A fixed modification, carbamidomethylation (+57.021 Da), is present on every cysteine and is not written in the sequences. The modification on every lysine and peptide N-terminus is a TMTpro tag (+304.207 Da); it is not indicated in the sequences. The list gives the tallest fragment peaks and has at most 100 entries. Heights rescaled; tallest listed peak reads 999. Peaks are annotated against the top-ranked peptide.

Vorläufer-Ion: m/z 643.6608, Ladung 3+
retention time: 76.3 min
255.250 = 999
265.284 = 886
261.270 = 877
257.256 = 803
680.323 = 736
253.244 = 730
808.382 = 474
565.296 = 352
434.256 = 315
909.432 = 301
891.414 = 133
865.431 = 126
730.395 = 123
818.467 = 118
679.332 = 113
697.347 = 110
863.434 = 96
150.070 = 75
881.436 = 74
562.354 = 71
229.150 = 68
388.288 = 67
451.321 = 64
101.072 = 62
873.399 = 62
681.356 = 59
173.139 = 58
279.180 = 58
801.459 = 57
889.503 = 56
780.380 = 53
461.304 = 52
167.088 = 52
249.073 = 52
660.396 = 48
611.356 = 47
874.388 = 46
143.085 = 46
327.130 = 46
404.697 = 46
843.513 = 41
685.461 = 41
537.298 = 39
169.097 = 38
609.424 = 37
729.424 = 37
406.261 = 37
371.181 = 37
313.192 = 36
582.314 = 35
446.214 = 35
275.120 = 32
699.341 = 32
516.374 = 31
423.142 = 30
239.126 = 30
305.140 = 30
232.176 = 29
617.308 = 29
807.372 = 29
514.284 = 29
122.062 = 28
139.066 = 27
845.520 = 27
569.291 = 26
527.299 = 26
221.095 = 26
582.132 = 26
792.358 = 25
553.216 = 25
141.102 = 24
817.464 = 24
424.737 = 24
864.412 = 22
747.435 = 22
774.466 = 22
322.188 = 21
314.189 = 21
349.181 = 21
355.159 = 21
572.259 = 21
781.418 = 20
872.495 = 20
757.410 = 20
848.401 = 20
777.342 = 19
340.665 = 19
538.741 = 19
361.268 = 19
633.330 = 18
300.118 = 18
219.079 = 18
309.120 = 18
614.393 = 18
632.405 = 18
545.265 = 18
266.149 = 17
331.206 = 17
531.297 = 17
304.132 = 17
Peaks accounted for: 451.321 is y1 | 747.435 is y4 | 818.467 is y5 | 889.503 is y6 | 434.256 is b1 | 565.296 is b2 | 680.323 is b3 | 808.382 is b4 | 909.432 is b5 | 562.354 is y2-NH3 | 632.405 is y3-H2O | 729.424 is y4-H2O | 891.414 is b5-H2O | 406.261 is a1 | 537.298 is a2 | 881.436 is a5 | 304.132 is internal TMA | 101.072 is Q immonium
ID: EMDQTMAAN(-nh3)AQK
Conf.: 65%
Competing matches: EMDQTMAANAQ(-nh3)K (prob. 10%)
The fragments leave the site open.
Measured neutral mass: 1927.961 Da

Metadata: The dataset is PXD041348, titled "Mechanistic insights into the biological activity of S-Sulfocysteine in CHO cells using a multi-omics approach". Source species: Cricetulus griseus. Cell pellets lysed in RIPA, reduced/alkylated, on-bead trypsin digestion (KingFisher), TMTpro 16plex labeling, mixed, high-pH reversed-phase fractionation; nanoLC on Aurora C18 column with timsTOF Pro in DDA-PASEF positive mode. Experimental condition: run type: fraction series; strain: CHO-K1 GS; material: cells; extract: tryptic peptides, high pH reversed-phase fraction; fraction: fraction 2. Digestion protease: trypsin. The experiment used timsTOF Pro as its mass spectrometer.